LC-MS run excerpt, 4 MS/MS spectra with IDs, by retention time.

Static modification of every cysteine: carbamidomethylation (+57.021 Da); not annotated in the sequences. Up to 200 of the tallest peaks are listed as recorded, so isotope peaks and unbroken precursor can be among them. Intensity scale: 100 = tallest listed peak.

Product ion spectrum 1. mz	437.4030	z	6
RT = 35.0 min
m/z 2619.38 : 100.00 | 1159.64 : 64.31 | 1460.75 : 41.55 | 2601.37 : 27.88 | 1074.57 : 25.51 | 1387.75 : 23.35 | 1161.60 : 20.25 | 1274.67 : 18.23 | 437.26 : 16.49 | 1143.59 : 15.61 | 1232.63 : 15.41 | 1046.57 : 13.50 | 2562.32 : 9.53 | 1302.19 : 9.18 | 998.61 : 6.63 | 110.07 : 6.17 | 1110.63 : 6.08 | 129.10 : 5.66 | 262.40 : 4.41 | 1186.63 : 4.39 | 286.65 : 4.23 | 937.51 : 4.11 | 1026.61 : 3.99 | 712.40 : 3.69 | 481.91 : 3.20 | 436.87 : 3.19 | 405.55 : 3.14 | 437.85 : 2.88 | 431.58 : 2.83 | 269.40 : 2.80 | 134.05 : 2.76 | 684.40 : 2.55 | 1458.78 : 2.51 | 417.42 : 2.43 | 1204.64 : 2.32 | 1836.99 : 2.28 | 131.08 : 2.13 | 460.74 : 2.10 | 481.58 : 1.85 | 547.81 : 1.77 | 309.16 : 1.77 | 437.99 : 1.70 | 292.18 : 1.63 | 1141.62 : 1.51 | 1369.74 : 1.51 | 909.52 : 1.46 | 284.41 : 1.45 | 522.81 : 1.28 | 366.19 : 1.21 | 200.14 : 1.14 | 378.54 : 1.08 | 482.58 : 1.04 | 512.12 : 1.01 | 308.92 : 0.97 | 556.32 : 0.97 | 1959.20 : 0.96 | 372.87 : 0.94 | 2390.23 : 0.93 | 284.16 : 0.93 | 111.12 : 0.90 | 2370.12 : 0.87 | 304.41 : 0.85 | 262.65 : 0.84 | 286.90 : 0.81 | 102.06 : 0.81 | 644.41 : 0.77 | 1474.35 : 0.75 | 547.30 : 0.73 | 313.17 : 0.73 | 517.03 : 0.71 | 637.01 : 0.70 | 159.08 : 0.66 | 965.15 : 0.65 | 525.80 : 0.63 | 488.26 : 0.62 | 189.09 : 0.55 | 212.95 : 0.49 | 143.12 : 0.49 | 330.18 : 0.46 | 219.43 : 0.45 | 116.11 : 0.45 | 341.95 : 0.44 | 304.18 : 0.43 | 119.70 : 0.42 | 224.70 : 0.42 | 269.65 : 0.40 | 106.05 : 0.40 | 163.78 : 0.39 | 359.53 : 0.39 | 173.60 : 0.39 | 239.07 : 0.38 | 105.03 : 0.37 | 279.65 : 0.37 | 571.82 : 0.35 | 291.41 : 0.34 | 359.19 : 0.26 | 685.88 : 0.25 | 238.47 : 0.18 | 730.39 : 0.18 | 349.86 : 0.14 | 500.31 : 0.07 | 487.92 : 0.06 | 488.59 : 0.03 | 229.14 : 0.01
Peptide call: RGRGREPGAHSALDTREEKRLLD (fairly confident)
Ions assigned: immonium E at 102.06, immonium H at 110.07, internal-SA-CO at 131.08, y1 at 134.05, internal-SA at 159.08, b5(2+) at 292.18, b9(3+) at 313.17, b9-NH3(2+) at 460.74, y9-NH3(2+) at 571.82, y5 at 644.41, a6 at 684.40, y11-NH3(2+) at 685.88, b6 at 712.40, a9 at 909.52, b9 at 937.51, a10 at 1046.57, b10 at 1074.57, b11-H2O at 1143.59, y9 at 1159.64, b11 at 1161.60, a12 at 1204.64, b12 at 1232.63, y10 at 1274.67, y11-H2O at 1369.74, y11 at 1387.75, b14 at 1460.75, precursor at 2619.38

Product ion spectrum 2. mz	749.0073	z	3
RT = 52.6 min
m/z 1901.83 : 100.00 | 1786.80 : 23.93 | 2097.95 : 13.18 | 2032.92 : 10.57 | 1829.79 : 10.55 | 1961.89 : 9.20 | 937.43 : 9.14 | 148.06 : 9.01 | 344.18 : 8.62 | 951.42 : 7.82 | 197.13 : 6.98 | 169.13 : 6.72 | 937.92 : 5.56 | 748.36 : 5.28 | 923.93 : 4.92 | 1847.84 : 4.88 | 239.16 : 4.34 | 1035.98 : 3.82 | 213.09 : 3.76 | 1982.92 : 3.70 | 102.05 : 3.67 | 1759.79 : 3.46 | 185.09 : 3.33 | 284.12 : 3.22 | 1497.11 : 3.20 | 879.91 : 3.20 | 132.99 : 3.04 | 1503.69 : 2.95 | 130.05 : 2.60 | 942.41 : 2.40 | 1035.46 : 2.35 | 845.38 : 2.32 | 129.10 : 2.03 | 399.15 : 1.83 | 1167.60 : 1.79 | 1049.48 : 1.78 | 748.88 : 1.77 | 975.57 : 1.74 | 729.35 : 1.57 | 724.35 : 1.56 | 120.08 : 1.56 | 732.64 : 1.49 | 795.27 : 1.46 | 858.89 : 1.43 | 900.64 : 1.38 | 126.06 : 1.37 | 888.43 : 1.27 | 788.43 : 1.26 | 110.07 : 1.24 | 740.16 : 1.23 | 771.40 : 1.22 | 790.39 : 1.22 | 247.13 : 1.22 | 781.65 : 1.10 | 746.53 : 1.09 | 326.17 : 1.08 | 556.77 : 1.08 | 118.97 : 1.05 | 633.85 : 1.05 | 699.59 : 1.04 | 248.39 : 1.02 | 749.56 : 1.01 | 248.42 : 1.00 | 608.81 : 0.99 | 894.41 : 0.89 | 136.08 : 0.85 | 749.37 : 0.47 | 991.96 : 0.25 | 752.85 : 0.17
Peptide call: DPADASGTRWASSREDAGAPVE (fairly confident)
Ions assigned: immonium E at 102.05, y1-H2O at 130.05, y1 at 148.06, internal-PV-CO at 169.13, a2 at 185.09, internal-PV at 197.13, b2 at 213.09, y2 at 247.13, b3 at 284.12, y3-H2O at 326.17, y3 at 344.18, b4 at 399.15, y17-NH3(2+) at 879.91, y18(2+) at 923.93, b19-H2O(2+) at 942.41, b19(2+) at 951.42, b21(2+) at 1049.48, b19 at 1901.83, y19 at 1961.89, y20 at 2032.92, b21 at 2097.95

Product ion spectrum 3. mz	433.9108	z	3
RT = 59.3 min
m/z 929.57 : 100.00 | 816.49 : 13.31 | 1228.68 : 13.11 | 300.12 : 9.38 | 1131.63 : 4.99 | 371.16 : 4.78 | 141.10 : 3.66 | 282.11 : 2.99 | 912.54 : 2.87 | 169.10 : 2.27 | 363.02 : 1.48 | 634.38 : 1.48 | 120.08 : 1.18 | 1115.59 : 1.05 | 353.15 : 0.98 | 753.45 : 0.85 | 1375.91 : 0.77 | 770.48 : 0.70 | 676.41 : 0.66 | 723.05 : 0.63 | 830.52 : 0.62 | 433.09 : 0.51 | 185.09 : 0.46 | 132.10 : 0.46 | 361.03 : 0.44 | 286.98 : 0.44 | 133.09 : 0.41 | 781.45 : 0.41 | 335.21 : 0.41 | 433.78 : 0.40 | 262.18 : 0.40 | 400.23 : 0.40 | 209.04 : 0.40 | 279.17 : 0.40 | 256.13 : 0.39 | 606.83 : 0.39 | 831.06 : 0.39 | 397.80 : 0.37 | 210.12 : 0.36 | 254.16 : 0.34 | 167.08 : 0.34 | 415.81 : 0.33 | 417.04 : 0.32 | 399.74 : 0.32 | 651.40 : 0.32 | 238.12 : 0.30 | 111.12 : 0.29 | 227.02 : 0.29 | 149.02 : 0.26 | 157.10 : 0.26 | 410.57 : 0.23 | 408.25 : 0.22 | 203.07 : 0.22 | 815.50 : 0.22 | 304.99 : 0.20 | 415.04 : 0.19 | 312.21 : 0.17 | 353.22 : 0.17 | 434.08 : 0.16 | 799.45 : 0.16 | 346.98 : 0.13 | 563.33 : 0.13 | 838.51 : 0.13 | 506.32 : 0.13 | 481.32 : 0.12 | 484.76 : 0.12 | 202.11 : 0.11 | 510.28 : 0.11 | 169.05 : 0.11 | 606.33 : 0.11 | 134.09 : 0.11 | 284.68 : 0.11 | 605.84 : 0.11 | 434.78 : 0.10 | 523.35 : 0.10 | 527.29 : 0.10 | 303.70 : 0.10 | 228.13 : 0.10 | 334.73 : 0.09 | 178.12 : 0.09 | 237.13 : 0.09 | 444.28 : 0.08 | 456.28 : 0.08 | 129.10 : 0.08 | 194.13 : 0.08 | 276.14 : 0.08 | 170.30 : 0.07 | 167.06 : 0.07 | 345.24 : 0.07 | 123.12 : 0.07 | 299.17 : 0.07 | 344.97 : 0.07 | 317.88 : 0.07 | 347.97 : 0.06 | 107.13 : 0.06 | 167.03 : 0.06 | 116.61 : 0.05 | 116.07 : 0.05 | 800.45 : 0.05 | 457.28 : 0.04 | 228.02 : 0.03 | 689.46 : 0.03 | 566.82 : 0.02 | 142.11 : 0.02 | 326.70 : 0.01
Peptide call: APSDPRLRQFL (fairly confident)
Ions assigned: immonium F at 120.08, y1 at 132.10, a2 at 141.10, a2 isotope at 142.11, internal-PS-CO at 157.10, internal-PS-H2O at 167.08, b2 at 169.10, internal-PS at 185.09, internal-SD at 203.07, a3 at 228.13, b3-H2O at 238.12, internal-PR at 254.16, b3 at 256.13, internal-QF at 276.14, y2 at 279.17, internal-PSD-H2O at 282.11, internal-PSD at 300.12, b4-H2O at 353.15, b4 at 371.16, y6-NH3(2+) at 408.25, y4 at 563.33, y10-H2O(2+) at 605.84, y10-NH3(2+) at 606.33, internal-PRLRQ at 651.40, y5 at 676.41, y6-NH3 at 815.50, y7-NH3 at 912.54, y7 at 929.57, y9 at 1131.63, y10 at 1228.68

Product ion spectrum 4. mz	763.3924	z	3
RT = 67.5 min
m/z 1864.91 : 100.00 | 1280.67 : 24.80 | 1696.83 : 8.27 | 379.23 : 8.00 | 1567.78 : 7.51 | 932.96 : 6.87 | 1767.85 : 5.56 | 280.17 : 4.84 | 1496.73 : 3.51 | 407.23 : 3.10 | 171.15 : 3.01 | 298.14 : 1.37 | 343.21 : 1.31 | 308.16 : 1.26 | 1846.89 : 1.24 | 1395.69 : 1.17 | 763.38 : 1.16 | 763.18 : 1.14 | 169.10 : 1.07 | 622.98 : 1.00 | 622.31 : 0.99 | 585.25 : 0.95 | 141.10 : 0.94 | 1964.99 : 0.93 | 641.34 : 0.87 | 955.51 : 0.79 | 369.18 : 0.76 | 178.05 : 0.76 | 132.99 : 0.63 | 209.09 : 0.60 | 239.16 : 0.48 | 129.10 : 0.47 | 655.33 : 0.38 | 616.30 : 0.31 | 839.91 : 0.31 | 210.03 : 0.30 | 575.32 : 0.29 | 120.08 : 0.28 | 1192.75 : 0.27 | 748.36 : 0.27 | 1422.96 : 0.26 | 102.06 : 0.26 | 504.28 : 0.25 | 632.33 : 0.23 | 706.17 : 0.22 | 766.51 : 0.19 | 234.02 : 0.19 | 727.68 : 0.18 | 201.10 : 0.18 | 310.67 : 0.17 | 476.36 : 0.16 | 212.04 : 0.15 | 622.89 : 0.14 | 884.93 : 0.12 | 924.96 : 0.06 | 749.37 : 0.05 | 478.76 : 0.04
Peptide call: QPVVPAEATDPVEQRAQEAPR (fairly confident)
Ions assigned: immonium E at 102.06, internal-PA-CO at 141.10, internal-PA at 169.10, b2-NH3 at 209.09, internal-PAE at 298.14, b3-NH3 at 308.16, y3 at 343.21, internal-PAEA at 369.18, b4-NH3 at 407.23, b5-NH3 at 504.28, b6-NH3 at 575.32, internal-PAEATD at 585.25, y11-NH3(2+) at 632.33, y18(3+) at 655.33, y15-H2O(2+) at 839.91, y17(2+) at 932.96, y8 at 955.51, y11 at 1280.67, y12 at 1395.69, y13 at 1496.73, y14 at 1567.78, y15 at 1696.83, y16 at 1767.85, y17-H2O at 1846.89, y17 at 1864.91

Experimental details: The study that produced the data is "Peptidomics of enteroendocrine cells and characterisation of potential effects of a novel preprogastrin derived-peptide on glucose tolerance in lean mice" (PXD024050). The sample derives from Mus musculus. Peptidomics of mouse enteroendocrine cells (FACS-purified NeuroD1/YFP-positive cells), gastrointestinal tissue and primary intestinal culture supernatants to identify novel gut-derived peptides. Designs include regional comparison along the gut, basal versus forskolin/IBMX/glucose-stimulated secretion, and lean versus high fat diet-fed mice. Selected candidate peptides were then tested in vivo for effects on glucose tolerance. The samples were not digested with a protease. Source instrument: Q Exactive.